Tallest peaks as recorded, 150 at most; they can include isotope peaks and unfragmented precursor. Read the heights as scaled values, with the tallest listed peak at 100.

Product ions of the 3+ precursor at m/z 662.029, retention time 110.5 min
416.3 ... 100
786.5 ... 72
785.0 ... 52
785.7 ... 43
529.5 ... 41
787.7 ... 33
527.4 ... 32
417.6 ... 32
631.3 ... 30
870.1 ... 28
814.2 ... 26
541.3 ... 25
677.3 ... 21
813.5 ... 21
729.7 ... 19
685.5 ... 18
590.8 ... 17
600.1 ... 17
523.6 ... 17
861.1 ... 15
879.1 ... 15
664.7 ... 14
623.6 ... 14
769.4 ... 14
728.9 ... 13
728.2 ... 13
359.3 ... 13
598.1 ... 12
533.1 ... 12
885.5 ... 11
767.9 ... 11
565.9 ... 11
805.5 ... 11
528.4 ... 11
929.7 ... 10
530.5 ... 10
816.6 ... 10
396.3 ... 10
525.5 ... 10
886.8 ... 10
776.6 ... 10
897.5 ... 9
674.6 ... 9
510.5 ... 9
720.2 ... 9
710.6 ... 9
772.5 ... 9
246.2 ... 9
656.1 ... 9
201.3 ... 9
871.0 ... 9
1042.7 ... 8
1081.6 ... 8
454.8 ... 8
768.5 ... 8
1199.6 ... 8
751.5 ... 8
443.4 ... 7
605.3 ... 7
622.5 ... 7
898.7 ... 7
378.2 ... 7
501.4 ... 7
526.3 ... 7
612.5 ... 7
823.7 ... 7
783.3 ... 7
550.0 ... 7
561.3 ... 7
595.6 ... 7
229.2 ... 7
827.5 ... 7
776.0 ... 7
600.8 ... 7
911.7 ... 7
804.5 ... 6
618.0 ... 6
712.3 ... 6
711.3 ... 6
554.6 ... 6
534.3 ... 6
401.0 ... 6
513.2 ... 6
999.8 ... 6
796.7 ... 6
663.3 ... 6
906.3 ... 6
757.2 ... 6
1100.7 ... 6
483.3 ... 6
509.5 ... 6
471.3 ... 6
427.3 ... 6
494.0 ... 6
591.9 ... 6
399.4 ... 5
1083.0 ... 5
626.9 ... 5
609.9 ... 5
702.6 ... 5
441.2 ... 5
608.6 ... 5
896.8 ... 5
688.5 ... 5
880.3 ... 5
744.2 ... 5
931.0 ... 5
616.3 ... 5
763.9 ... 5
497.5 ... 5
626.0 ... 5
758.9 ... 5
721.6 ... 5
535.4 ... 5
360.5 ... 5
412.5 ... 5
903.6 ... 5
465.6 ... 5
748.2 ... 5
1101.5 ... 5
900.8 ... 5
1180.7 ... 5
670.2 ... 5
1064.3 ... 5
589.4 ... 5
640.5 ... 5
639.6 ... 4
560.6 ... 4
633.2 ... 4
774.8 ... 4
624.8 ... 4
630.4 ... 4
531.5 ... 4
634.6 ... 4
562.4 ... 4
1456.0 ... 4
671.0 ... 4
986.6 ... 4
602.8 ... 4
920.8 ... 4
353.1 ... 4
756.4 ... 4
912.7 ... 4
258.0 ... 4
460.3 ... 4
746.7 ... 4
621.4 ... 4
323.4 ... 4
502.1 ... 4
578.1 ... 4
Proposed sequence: DLGQLIEQTTVEQLGIAR
P(correct): 0.99
Also possible: n/a
Mods: none
Elemental formula: C85H146N24O30
Bond coverage: 10 of 17
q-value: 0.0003
Assignments: 201.3 is a_2, 246.2 is y_2, 359.3 is y_3, 396.3 is b_4-H2O, 416.3 is y_4, 494.0 is y_9^2, 527.4 is b_5, 528.4 is b_5 isotope, 529.5 is y_5, 530.5 is y_5 isotope, 600.1 is b_11^2, 729.7 is y_13^2, 768.5 is y_7-H2O, 769.4 is b_7, 785.0 is b_14^2, 786.5 is y_7, 787.7 is y_7 isotope, 813.5 is b_15^2, 861.1 is b_16-H2O^2, 885.5 is y_8, 897.5 is b_8, 986.6 is y_9, 1081.6 is b_10-H2O

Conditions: The study covers Triticum aestivum and [Pennisetum] glaucum subsp. monodii. The sample: extract: total protein, SDS-PAGE pre-fractionated, in-gel tryptic digest. The proteins underwent trypsin digestion. Spectra were recorded on LTQ Orbitrap Elite using CID fragmentation. The fragment scans are low resolution (about ±0.5 m/z).